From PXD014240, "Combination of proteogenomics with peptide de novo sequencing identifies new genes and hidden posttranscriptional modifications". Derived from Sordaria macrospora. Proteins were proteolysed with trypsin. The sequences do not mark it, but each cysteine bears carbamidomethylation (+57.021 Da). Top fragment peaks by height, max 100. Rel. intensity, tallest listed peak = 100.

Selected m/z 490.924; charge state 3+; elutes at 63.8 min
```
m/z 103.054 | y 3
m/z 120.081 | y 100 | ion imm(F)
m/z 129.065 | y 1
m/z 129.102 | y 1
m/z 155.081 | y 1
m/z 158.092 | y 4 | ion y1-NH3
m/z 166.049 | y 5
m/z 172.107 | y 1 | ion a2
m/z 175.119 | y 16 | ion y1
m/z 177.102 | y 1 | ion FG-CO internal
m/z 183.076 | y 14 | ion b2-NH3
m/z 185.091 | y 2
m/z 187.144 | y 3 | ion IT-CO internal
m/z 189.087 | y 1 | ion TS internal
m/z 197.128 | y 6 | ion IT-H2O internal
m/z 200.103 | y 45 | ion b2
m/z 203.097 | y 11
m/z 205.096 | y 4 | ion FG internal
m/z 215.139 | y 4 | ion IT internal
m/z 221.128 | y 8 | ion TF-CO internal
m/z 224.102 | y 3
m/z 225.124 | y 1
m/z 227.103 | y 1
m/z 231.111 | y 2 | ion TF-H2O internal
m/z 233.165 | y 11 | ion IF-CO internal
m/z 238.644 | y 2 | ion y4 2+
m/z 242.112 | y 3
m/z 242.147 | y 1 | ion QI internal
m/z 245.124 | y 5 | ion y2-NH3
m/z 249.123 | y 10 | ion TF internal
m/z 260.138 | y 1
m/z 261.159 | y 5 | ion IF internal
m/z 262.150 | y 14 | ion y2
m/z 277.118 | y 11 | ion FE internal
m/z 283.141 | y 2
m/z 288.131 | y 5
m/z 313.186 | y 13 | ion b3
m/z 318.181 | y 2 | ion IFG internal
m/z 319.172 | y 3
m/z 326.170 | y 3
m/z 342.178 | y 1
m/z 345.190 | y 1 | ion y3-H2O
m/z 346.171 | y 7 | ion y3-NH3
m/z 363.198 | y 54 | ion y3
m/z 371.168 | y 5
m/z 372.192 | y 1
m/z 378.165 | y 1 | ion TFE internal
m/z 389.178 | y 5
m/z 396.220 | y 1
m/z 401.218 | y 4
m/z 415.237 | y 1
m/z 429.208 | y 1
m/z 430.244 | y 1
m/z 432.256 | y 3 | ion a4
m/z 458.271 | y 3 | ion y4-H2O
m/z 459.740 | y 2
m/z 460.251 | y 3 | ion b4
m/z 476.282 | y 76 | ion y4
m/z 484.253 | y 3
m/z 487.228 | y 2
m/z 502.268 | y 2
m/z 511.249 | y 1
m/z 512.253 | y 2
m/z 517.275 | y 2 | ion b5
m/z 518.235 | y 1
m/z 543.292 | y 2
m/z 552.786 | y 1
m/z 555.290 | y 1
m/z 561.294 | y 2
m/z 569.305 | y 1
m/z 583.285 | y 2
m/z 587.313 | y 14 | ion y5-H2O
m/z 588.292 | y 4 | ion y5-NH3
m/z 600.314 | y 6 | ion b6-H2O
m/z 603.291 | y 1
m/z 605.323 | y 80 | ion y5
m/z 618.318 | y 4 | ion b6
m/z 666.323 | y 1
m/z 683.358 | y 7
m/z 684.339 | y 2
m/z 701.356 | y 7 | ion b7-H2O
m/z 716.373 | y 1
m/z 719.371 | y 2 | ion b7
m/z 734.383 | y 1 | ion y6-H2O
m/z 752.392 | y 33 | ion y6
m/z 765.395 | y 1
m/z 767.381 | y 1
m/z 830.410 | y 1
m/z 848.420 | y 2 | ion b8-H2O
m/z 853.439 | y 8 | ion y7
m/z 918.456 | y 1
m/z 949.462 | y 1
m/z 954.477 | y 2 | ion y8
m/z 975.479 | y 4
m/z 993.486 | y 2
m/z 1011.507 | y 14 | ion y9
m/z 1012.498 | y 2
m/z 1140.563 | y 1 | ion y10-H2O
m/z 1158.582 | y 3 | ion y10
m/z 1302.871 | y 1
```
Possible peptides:
#1 AQIFGTTFEITSR (prob. 99%)
Elemental formula: C66H103N17O21; Calculated mass: 1469.7514 Da; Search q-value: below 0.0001; Protein match: Mitogen-activated protein kinase (SMACR_09127, A0A8S8ZEY7); Position in protein: 7-19; Species: Sordaria macrospora